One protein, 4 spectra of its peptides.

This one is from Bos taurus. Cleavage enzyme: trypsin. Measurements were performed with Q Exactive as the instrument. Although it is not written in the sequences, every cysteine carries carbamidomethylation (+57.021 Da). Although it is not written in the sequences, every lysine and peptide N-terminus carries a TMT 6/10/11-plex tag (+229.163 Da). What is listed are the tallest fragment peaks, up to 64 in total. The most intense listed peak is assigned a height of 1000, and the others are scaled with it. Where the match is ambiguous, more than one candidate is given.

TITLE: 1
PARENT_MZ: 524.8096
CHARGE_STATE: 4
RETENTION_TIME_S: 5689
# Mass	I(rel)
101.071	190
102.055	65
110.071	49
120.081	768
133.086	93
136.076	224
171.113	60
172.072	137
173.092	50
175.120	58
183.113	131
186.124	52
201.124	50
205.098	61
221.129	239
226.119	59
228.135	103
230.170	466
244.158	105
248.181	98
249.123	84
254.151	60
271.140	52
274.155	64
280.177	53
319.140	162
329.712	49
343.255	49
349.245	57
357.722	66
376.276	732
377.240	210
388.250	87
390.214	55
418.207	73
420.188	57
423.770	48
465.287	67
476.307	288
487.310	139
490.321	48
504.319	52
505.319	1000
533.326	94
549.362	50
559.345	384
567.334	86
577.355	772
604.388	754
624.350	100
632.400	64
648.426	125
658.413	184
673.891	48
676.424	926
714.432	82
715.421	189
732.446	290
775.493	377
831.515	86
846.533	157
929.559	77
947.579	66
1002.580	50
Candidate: FVTVVATFGNVQVEK
Assignment confidence: confident
Interpreted peaks: imm. Q = 101.071, imm. E = 102.055, imm. F = 120.081, internal-VA = 171.113, internal-GN = 172.072, internal-AT = 173.092, internal-VT-H2O = 183.113, internal-VT = 201.124, internal-FG = 205.098, internal-TF-CO = 221.129, internal-VQ = 228.135, tag ion = 230.170, y(2)-H2O++ = 244.158, internal-TF = 249.123, internal-GNV = 271.140, internal-FGN = 319.140, a(1) = 349.245, y(4)-H2O++ = 357.722, y(1) = 376.276, b(1) = 377.240, internal-FGNV = 418.207, internal-TFGN = 420.188, b(2) = 476.307, y(2)-H2O = 487.310, y(2) = 505.319, a(3) = 549.362, b(3)-H2O = 559.345, b(3) = 577.355, y(3) = 604.388, a(4) = 648.426, b(4)-H2O = 658.413, b(4) = 676.424, y(4)-H2O = 714.432, y(4)-NH3 = 715.421, y(4) = 732.446, b(5) = 775.493, y(5) = 831.515, b(6) = 846.533, b(7)-H2O = 929.559, b(7) = 947.579, y(7) = 1002.580

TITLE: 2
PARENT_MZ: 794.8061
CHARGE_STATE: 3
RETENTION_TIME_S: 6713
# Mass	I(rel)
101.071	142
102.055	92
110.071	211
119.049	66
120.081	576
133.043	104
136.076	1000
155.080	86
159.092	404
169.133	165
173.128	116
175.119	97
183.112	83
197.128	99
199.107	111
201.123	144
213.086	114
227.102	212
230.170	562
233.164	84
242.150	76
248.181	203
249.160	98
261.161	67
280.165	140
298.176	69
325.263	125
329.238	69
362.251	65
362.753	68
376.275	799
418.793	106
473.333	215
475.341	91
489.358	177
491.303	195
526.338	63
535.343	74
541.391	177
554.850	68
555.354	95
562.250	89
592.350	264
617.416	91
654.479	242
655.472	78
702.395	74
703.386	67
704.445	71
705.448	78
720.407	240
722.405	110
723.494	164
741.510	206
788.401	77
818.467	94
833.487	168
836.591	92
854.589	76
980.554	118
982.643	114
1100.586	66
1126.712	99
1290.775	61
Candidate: VVLISLQSGYLFIQTDK
Assignment confidence: confident
Interpreted peaks: imm. Q = 101.071, imm. F = 120.081, imm. Y = 136.076, internal-IS-CO = 173.128, internal-IS-H2O = 183.112, internal-IS = 201.123, tag ion = 230.170, internal-LF-CO = 233.164, internal-LQ = 242.150, internal-LF = 261.161, b(1) = 329.238, y(1) = 376.275, y(2) = 491.303, b(3) = 541.391, y(3) = 592.350, b(4) = 654.479, y(4)-H2O = 702.395, y(4)-NH3 = 703.386, y(4) = 720.407, b(5)-H2O = 723.494, b(5) = 741.510, y(5) = 833.487, b(6) = 854.589, y(6) = 980.554, b(7) = 982.643, b(9) = 1126.712

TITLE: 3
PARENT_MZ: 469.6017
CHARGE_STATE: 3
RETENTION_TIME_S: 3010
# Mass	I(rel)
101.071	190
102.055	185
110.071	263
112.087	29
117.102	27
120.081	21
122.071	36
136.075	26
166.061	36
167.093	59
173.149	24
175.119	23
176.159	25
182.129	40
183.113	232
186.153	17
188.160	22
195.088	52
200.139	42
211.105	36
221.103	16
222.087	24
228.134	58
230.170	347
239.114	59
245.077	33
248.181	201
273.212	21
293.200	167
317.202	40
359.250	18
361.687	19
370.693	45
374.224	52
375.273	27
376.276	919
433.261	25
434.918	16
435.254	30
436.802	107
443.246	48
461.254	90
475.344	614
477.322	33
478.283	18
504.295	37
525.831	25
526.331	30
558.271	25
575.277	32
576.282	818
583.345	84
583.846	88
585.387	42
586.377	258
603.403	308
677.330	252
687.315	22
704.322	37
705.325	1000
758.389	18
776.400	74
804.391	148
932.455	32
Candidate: SGSDEVQVK
Assignment confidence: confident
Interpreted peaks: imm. Q = 101.071, imm. E = 102.055, internal-VQ-CO = 200.139, internal-VQ = 228.134, tag ion = 230.170, internal-DE = 245.077, b(1) = 317.202, y(1)-NH3 = 359.250, b(2) = 374.224, y(1) = 376.276, a(3) = 433.261, b(3)-H2O = 443.246, b(3) = 461.254, y(2) = 475.344, b(4)-H2O = 558.271, b(4) = 576.282, y(3)-NH3 = 586.377, y(3) = 603.403, a(5) = 677.330, b(5)-H2O = 687.315, b(5) = 705.325, a(6) = 776.400, b(6) = 804.391, b(7) = 932.455

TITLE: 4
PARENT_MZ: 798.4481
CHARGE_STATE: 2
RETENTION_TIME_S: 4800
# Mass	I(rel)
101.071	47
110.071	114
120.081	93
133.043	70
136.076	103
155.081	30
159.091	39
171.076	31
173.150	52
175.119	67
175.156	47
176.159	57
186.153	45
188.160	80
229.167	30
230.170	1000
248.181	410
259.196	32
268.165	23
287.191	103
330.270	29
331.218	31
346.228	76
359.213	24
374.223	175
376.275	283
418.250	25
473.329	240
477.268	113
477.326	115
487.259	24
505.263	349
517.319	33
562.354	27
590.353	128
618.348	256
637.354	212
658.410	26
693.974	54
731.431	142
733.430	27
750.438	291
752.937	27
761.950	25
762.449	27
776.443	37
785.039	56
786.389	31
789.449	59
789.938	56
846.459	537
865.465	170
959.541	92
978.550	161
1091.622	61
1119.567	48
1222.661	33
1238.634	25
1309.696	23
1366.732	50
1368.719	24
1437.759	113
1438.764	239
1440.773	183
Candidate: GSMILDICTK
Assignment confidence: confident
Interpreted peaks: imm. C(cam) = 133.043, tag ion = 230.170, a(1) = 259.196, b(1) = 287.191, a(2) = 346.228, b(2) = 374.223, y(1) = 376.275, a(3) = 477.268, y(2) = 477.326, b(3) = 505.263, a(4) = 590.353, b(4) = 618.348, y(3) = 637.354, b(5) = 731.431, y(4) = 750.438, parent-H2O++ = 789.449, parent-NH3++ = 789.938, b(6) = 846.459, y(5) = 865.465, b(7) = 959.541, y(6) = 978.550, b(8) = 1119.567, y(8) = 1222.661, y(9) = 1309.696

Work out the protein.
Complement C3 (C3, Q2UVX4).